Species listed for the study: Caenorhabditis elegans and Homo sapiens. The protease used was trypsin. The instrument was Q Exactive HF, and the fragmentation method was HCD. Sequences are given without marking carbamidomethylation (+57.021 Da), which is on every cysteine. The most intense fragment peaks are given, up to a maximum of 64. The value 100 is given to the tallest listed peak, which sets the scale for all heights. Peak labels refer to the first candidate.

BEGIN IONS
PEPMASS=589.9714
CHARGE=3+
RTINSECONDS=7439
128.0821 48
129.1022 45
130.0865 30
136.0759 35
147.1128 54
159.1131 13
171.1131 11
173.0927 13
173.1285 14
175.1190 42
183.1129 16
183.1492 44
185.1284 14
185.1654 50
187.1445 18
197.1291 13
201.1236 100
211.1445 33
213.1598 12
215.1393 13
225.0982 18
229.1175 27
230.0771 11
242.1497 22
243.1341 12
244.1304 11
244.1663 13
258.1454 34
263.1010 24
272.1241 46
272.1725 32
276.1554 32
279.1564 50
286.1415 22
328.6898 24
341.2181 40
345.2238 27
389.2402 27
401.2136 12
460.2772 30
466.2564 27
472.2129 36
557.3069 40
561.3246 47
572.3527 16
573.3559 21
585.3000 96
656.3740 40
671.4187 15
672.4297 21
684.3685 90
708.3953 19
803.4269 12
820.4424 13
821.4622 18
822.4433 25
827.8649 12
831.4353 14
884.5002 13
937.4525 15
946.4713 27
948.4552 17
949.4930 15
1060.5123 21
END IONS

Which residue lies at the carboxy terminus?
Lysine, symbol K.

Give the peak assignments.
{"129.10": "y(1)-H2O", "130.09": "y(1)-NH3", "147.11": "y(1)", "258.15": "y(2)-H2O", "276.16": "y(2)", "389.24": "y(3)", "460.28": "y(4)", "472.21": "b(4)", "557.31": "a(5)", "561.32": "y(5)", "585.30": "b(5)", "656.37": "a(6)", "684.37": "b(6)", "708.40": "y(6)", "822.44": "y(7)", "831.44": "b(7)", "937.45": "y(8)", "946.47": "b(8)", "1060.51": "b(9)"}

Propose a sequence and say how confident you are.
ADREIVFDNFTALEK
P(correct): 0.99
Runners-up: none close

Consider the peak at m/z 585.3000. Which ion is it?
The peak at m/z 585.3000 belongs to b(5), i.e. the first 5 residues (ADREI), charge 1+.